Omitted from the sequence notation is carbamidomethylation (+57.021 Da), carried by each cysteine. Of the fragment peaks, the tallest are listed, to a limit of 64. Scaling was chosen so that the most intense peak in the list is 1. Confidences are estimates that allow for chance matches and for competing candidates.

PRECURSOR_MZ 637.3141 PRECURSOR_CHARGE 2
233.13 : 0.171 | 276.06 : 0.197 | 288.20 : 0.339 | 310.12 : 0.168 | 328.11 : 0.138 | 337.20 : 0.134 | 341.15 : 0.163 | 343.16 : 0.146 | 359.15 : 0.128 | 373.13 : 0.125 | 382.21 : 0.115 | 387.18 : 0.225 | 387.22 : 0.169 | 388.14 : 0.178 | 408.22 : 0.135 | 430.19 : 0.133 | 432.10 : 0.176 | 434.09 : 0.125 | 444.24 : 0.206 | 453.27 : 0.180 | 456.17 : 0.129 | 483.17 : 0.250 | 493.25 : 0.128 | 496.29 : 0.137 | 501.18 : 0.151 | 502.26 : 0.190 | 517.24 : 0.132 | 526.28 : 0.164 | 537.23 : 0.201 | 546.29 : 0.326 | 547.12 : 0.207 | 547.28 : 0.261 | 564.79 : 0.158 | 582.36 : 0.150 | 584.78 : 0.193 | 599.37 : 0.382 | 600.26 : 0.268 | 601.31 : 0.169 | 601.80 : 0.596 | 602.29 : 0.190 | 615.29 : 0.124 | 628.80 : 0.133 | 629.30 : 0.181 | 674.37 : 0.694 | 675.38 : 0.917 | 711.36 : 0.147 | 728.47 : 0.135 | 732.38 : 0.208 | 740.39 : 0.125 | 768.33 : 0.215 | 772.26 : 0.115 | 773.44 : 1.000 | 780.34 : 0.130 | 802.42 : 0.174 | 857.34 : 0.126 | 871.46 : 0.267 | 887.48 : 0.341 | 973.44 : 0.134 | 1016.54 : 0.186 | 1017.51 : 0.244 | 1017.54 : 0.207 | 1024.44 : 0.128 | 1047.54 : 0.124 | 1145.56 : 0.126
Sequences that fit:
#1 AGEENVKEELR (99%)
PTMs: none; Theoretical neutral mass: 1272.6310 Da; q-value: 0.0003; Precursor neutral mass: 1272.614 Da; Residues the ladder does not order: L10-R11
Peak identities: {"y6": 773.44, "y5": 674.37, "y10++": 601.80, "y7": 887.48, "y2": 288.20, "y4": 546.29, "b6": 600.26, "b5-H2O": 483.17, "internal KEE": 387.18, "y8 M+1": 1017.54, "y7++": 444.24, "y8": 1016.54, "prec-NH3++ M+1": 629.30, "y9-NH3++": 564.79, "b5": 501.18, "prec-NH3++": 628.80, "y9": 1145.56, "internal EEN": 373.13}

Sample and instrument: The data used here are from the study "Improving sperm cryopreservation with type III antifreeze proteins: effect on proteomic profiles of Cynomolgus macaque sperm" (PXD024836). The study asks how antifreeze protein III (AFP III) protects cynomolgus macaque sperm during cryopreservation. Sperm proteomes of three groups were compared: fresh sperm, sperm frozen-thawed without AFP III, and sperm frozen-thawed with 0.1 µg/ml AFP III. Conditions of this sample: organism: Macaca fascicularis; material: sperm. Digestion was done with trypsin. Mass spectrometer: timsTOF Pro.